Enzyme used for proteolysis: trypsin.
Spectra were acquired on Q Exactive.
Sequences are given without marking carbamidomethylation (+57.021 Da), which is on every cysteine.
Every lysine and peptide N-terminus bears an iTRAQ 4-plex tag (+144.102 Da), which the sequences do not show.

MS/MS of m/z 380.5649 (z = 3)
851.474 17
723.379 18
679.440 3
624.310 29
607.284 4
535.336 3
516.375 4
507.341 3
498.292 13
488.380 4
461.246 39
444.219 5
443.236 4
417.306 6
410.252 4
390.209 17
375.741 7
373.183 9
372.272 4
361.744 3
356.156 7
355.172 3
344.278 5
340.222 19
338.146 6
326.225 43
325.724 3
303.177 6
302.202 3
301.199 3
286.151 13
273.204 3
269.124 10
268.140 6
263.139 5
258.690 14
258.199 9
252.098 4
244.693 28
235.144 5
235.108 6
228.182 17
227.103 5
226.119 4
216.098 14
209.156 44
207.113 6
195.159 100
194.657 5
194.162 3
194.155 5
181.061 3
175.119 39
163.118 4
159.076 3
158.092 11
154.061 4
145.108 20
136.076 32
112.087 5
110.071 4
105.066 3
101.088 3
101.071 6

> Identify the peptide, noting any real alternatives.
KVYASQR (high, 99%)

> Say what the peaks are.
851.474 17 ?
723.379 18 y6
679.440 3 b3
624.310 29 y5
607.284 4 y5-17
535.336 3 ?
516.375 4 b2
507.341 3 ?
498.292 13 ?
488.380 4 a2
461.246 39 y4
444.219 5 y4-17
443.236 4 y4-18
417.306 6 b1
410.252 4 b5-18^2
390.209 17 y3
375.741 7 b4^2
373.183 9 y3-17
372.272 4 ?
361.744 3 ?
356.156 7 ?
355.172 3 ?
344.278 5 ?
340.222 19 b3^2
338.146 6 ?
326.225 43 ?
325.724 3 ?
303.177 6 y2
302.202 3 ?
301.199 3 ?
286.151 13 y2-17
273.204 3 ?
269.124 10 ?
268.140 6 ?
263.139 5 internal-VY
258.690 14 b2^2
258.199 9 ?
252.098 4 ?
244.693 28 ?
235.144 5 internal-VY-28
235.108 6 internal-YA
228.182 17 ?
227.103 5 ?
226.119 4 ?
216.098 14 internal-SQ
209.156 44 b1^2
207.113 6 internal-YA-28
195.159 100 ?
194.657 5 ?
194.162 3 ?
194.155 5 ?
181.061 3 ?
175.119 39 y1
163.118 4 ?
159.076 3 internal-AS
158.092 11 y1-17
154.061 4 ?
145.108 20 tag ion
136.076 32 Y immonium
112.087 5 R-17 immonium
110.071 4 ?
105.066 3 ?
101.088 3 ?
101.071 6 Q immonium

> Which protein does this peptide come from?
Large ribosomal subunit protein uL4 (Rpl4, Q9D8E6), residues 182 to 188.

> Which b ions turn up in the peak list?
b1, b2, b3 and b4.

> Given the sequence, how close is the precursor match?
Compared with the calculated m/z (380.5640), the error amounts to +2.3 ppm.

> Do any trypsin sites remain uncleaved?
Uncut after K1; total 1.